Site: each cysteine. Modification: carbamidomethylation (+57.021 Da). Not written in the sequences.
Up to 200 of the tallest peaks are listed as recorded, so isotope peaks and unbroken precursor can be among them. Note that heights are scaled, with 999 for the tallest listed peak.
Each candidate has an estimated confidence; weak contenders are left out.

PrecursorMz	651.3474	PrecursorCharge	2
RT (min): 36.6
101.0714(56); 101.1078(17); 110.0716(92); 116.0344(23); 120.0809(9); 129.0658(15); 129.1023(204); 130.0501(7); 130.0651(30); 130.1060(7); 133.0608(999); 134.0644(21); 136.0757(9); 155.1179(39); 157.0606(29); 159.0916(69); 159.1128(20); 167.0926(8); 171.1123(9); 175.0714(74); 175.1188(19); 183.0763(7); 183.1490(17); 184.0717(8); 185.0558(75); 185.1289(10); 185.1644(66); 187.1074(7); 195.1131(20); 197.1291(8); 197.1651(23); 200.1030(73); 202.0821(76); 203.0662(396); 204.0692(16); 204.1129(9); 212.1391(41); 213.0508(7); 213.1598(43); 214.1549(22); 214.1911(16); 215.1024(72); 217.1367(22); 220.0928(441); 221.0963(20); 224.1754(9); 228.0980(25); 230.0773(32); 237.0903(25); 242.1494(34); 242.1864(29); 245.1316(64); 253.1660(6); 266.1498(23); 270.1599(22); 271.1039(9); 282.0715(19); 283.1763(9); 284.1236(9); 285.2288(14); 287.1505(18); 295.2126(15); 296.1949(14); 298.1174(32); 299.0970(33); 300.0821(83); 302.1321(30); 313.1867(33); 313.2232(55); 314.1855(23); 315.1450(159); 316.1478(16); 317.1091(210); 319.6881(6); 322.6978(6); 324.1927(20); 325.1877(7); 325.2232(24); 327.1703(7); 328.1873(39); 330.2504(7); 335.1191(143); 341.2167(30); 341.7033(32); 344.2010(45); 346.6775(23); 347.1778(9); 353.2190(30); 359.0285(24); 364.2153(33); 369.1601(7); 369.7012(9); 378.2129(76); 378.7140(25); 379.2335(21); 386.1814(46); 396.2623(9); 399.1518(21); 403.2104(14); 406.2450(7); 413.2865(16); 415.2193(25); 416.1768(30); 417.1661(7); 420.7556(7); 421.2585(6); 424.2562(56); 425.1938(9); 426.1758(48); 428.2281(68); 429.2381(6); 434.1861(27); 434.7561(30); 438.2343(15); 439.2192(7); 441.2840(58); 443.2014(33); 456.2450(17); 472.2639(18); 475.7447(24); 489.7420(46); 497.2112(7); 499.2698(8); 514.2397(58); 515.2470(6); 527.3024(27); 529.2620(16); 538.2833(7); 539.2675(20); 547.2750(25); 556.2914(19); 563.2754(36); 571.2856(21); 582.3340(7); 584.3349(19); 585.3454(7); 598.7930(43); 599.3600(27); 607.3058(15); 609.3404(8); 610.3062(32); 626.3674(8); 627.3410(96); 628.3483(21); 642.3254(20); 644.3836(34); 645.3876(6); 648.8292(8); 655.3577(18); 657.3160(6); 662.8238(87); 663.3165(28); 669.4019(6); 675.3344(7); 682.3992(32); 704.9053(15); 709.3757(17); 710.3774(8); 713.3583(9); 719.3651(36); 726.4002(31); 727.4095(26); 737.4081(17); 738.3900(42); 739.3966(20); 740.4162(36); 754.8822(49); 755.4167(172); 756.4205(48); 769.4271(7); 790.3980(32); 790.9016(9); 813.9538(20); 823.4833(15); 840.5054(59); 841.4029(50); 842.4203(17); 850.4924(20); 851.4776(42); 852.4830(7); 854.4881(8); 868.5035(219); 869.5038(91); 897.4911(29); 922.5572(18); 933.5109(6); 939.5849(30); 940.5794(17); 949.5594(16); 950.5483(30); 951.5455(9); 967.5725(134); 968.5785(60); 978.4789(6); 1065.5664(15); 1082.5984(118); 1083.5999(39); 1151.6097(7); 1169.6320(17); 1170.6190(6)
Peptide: KIAQWQLVDSN (confident)
Formula: C58H92N16O18; Bonds covered: 9 of 10; Protein match: Soluble lytic murein transglycosylase SdpA (sdpA, A0A0H3C7P1); Measured neutral mass: 1300.680 Da; Cleavage: one end was not made by the enzyme; Residues the ladder does not order: K1-I2
Marked peaks:
y1 +N 133.0608
y2 +S 220.0928
y3 +D 335.1191
y4 +V 434.1861
y5 +L 547.2750
y6 +Q 675.3344
b2 +KI 242.1864
b3 +A 313.2232
b4 +Q 441.2840
b5++ +W 314.1855
b6 +Q 755.4167
b6++ 378.2129
b7 +L 868.5035
b7++ 434.7561
b8 +V 967.5725
b9 +D 1082.5984
b10 +S 1169.6320
y1-NH3 116.0344
y2-H2O 202.0821
y2-NH3 203.0662
y3-H2O 317.1091
y4-H2O 416.1768
y4-NH3 417.1661
y5-H2O 529.2620
y6-H2O 657.3160
b2-H2O 224.1754
b3-H2O 295.2126
b3-NH3 296.1949
b4-NH3 424.2562
b6-H2O 737.4081
b6-NH3 738.3900
b6-NH3++ 369.7012
b7-H2O 850.4924
b7-NH3 851.4776
b8-H2O 949.5594
b8-NH3 950.5483
b9-NH3 1065.5664
a1 101.1078
a2 214.1911
a3 285.2288
a4 413.2865
a7 840.5054
int. IA 185.1289
int. LV-CO 185.1644
int. VD-CO 187.1074
int. AQ 200.1030
int. LV 213.1598
int. QL-CO 214.1549
int. VD 215.1024
int. QL 242.1494
int. VDS-H2O 284.1236
int. QW-CO 287.1505
int. VDS 302.1321
int. IAQ 313.1867
int. QW 315.1450
int. LVD 328.1873
int. QLV 341.2167
int. AQW 386.1814
int. LVDS 415.2193
int. WQL 428.2281
int. QWQ 443.2014
int. QLVD 456.2450
int. IAQW 499.2698
int. AQWQ 514.2397
int. QWQL 556.2914
imm. Q 101.0714
imm. W 159.0916
y1 M+1 134.0644
y2-NH3 M+1 204.0692
y2 M+1 221.0963
int. QW M+1 316.1478
b6++ M+1 378.7140
int. AQWQ M+1 515.2470
b6-NH3 M+1 739.3966
b6 M+1 756.4205
b7-NH3 M+1 852.4830
b7 M+1 869.5038
b8-NH3 M+1 951.5455
b8 M+1 968.5785
b9 M+1 1083.5999

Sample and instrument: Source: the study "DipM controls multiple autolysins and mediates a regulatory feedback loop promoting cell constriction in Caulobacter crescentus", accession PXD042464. Taxonomy: Caulobacter vibrioides. The proteins underwent trypsin digestion. Data were collected with HCD fragmentation on Q Exactive Plus.